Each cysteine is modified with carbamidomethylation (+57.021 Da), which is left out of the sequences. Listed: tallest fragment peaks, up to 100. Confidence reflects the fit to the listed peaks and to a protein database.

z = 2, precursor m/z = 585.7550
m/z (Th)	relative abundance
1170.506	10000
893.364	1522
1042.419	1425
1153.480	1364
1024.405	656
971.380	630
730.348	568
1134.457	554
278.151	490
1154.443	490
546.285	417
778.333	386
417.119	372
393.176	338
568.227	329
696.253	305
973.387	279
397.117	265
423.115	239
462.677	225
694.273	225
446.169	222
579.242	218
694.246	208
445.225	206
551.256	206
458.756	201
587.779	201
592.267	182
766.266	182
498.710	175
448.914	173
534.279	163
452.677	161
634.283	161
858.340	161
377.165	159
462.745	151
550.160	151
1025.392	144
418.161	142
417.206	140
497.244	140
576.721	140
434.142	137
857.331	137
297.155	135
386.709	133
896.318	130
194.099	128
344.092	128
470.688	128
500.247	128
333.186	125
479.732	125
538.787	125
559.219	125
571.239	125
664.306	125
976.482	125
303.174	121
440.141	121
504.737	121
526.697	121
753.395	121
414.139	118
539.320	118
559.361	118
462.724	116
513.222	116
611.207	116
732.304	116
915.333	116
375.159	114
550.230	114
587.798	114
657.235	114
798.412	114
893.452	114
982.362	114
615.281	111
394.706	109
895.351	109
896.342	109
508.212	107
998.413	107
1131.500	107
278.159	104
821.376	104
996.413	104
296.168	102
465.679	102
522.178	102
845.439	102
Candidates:
1. KAGGYDADDMK [99%]
Modified residues: none; Calculated monoisotopic mass: 1169.5023 Da; Precursor mass error: -5.8 ppm; Explained intensity: 55%; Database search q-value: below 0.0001; From protein: Nucleotidyltransferase family protein (CCNA_01210, A0A0H3C7D9); Position in protein: 138-148; Species: Caulobacter vibrioides; Order not fixed by the main ion series: none
Marked peaks: 1170.506 is precursor | 893.364 is b9 | 1042.419 is y10 | 1024.405 is b10 | 971.380 is y9 | 278.151 is y2 | 778.333 is b8 | 393.176 is y3 | 694.273 is y6 | 579.242 is y5 | 592.267 is b6 | 1025.392 is y10-NH3 | 857.331 is y7 | 297.155 is b4-NH3 | 896.342 is y8-H2O | 508.212 is y4 | 996.413 is a10 | 296.168 is b4-H2O

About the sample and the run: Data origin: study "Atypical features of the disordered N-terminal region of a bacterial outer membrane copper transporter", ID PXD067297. Derived from Caulobacter vibrioides NA1000. The protease used was trypsin. What were the spectra measured on? timsTOF Pro.